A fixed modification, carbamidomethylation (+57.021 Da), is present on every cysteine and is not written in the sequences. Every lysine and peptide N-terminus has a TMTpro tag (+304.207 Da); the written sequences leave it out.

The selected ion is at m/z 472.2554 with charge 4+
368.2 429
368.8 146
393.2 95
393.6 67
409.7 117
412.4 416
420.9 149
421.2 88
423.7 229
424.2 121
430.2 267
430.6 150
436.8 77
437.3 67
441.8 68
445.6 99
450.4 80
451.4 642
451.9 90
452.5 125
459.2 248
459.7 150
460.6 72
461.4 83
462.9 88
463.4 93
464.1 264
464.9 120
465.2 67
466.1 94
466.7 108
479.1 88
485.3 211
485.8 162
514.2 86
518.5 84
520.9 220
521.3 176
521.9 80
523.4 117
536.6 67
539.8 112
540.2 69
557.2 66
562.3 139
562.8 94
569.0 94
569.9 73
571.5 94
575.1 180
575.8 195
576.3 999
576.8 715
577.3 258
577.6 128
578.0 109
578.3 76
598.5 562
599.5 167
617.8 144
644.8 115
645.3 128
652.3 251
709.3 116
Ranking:
1. SMEGHAPHHFK: 0.99
Molecular formula: C72[13C]14H130N20[15N]4O21S | Error: +0.6 ppm | Backbone bonds with an ion: 8 of 10
Ion assignments: 451.4: y1, 598.5: y2, 368.2: y3(2+), 436.8: y4(2+), 485.3: y5(2+), 520.9: y6(2+), 617.8: y8(2+), 412.4: y8(3+), 523.4: b2, 652.3: b3, 423.7: b5(2+), 576.3: b8(2+), 644.8: b9(2+), 599.5: y2+i

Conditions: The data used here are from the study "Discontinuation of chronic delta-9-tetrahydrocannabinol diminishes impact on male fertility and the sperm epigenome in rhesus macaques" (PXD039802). This one is from Macaca mulatta. Experimental condition: run type: fraction series; material: seminal fluid; mixed conditions: pre-THC, moderate THC, heavy THC and post-discontinuation samples plus pooled reference. Digestion: trypsin. Source instrument: Orbitrap Fusion. Low-resolution MS/MS; allow 0.5 m/z on fragment masses.